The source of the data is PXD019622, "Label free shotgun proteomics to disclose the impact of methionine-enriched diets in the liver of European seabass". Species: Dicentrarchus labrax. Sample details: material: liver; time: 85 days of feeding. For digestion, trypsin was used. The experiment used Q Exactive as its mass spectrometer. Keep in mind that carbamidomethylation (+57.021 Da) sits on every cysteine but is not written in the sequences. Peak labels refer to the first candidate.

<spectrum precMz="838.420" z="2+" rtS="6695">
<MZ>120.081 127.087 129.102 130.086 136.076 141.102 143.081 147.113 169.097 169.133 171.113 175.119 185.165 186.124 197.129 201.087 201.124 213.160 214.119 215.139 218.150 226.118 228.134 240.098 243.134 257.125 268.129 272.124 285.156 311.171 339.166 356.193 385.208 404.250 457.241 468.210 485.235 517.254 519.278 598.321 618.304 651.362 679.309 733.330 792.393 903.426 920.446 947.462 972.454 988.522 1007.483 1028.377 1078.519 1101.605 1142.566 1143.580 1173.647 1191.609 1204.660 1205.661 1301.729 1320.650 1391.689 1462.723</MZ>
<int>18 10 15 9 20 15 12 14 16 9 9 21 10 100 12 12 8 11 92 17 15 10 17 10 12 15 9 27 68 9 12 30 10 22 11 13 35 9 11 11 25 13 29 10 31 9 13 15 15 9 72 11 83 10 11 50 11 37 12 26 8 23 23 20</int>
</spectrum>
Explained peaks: 129.102 -> y1-H2O, 130.086 -> y1-NH3, 143.081 -> internal-AA, 147.113 -> y1, 171.113 -> internal-VA, 186.124 -> a2, 201.087 -> internal-AE, 201.124 -> y2-NH3, 214.119 -> b2, 215.139 -> internal-EI-CO, 218.150 -> y2, 243.134 -> internal-EI, 268.129 -> b3-NH3, 272.124 -> internal-AAE, 285.156 -> b3, 339.166 -> b4-NH3, 356.193 -> b4, 385.208 -> internal-AAEI, 404.250 -> y4, 457.241 -> a5, 468.210 -> b5-NH3, 485.235 -> b5, 519.278 -> y5, 598.321 -> b6, 679.309 -> y6, 792.393 -> y7, 903.426 -> y8-NH3, 920.446 -> y8, 1007.483 -> y9, 1078.519 -> y10, 1191.609 -> y11, 1320.650 -> y12, 1391.689 -> y13, 1462.723 -> y14
Best hit: NVAAEIASQLCDSVAK
Probability: 0.99
Chemical formula: C69H118N20O26S
Monoisotopic mass: 1674.8247 Da
Source protein: SRP receptor subunit alpha (srpra, A0A8C4EMB8)
Position in protein: 371-386
Taxon: Dicentrarchus labrax
Neutral mass: 1674.825 Da